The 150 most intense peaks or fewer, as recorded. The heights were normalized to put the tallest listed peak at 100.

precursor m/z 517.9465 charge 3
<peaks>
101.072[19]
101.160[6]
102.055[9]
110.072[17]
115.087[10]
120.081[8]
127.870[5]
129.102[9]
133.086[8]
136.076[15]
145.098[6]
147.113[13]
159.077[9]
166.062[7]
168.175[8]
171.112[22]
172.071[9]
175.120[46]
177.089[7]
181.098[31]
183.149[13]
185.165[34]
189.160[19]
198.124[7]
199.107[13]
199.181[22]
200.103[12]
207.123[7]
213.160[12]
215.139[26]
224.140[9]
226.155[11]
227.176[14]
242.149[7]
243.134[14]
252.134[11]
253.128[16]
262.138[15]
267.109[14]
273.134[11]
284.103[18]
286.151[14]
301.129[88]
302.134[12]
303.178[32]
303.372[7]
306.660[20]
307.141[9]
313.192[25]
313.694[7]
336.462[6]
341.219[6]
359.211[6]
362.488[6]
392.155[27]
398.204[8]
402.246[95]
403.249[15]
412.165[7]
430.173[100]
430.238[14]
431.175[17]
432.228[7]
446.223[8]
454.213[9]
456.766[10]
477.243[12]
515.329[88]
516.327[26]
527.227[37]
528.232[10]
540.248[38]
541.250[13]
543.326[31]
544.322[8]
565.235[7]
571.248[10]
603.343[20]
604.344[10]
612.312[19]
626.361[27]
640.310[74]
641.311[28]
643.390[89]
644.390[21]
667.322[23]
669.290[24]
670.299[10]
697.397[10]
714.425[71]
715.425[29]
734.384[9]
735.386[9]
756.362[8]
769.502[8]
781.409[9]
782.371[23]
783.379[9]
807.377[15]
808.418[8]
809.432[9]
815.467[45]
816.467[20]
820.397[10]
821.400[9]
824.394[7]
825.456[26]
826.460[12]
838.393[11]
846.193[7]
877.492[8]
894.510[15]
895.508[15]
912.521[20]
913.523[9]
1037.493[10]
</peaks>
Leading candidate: YHEPIPTAQLVQR [very high, 99%]
PTMs: none | Formula: C70H110N20O20 | Calculated monoisotopic mass: 1550.8205 Da | Share of listed intensity explained: 63% | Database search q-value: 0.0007 | Measured neutral mass: 1550.818 Da | Peptide ends: one end was not made by the enzyme | Residues the ladder does not order: Y1-H2
Ions assigned:
b3: 430.173
y3: 402.246
y5: 643.390
y4: 515.329
b2: 301.129
b5: 640.310
y6: 714.425
y1: 175.120
y7: 815.467
b4: 527.227
internal-LV-CO: 185.165
y2: 303.178
internal-PT-H2O: 181.098
y6 M+1: 715.425
b5 M+1: 641.311
y11^2: 626.361
y4 M+1: 516.327
internal-PT-CO: 171.112
y5 M+1: 644.390
y7 M+1: 816.467
y8: 912.521
a5: 612.312
imm(Q): 101.072
imm(H): 110.072
b3 M+1: 431.175
y3 M+1: 403.249
y8-H2O: 894.510
y8-H2O M+1: 895.508
imm(Y): 136.076
internal-HE: 267.109
y2-NH3: 286.151
internal-PT: 199.107
internal-LV: 213.160
internal-HEPI: 477.243
b2 M+1: 302.134
internal-AQ: 200.103
a2: 273.134
b7: 838.393
y8^2: 456.766
b7-H2O: 820.397
b9: 1037.493
b4 M+1: 528.232
y6-NH3: 697.397
b7-H2O M+1: 821.400
imm(E): 102.055
y8 M+1: 913.523
internal-PTAQ: 398.204
b8-H2O^2: 446.223
internal-QL: 242.149
b3-H2O: 412.165
internal-QLV: 341.219

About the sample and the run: Protein digestion was performed with trypsin. Recorded with HCD fragmentation (instrument: Q Exactive).